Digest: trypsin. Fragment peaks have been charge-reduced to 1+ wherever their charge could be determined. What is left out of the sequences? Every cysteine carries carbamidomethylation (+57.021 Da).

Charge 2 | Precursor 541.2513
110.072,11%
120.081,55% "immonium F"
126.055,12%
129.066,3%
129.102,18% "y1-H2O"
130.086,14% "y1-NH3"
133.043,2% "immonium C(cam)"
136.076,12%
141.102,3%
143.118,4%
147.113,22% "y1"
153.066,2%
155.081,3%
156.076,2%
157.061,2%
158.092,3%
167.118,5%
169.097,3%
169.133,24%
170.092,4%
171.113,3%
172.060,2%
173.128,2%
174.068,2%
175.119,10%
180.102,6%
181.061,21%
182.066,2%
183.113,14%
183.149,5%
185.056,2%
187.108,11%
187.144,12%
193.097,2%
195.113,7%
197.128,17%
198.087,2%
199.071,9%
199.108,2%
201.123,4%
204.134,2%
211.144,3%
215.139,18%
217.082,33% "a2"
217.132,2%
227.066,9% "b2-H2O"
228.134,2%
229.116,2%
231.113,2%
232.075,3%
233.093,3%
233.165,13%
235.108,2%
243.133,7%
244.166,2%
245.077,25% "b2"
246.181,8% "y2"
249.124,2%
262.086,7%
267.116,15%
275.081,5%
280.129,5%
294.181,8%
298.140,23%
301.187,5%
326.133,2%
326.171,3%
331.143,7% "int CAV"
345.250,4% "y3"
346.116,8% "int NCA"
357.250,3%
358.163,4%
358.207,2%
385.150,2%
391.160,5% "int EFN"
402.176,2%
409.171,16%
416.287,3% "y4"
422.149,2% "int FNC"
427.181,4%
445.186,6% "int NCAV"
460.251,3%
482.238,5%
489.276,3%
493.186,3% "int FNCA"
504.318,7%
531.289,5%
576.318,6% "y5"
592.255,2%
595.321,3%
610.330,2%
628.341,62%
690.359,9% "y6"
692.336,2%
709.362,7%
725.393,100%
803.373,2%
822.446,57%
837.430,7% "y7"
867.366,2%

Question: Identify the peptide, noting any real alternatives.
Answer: DEFNCAVVK (0.99)

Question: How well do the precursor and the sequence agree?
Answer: A theoretical m/z of 541.2528 puts the error at -2.7 ppm.

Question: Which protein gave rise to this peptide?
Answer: Uncharacterized protein LOC118279613 isoform X1 (LOC118279613, A0A9R0F101, Spodoptera frugiperda), residues 551 to 559.

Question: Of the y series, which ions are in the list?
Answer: y1, y2, y3, y4, y5, y6 and y7.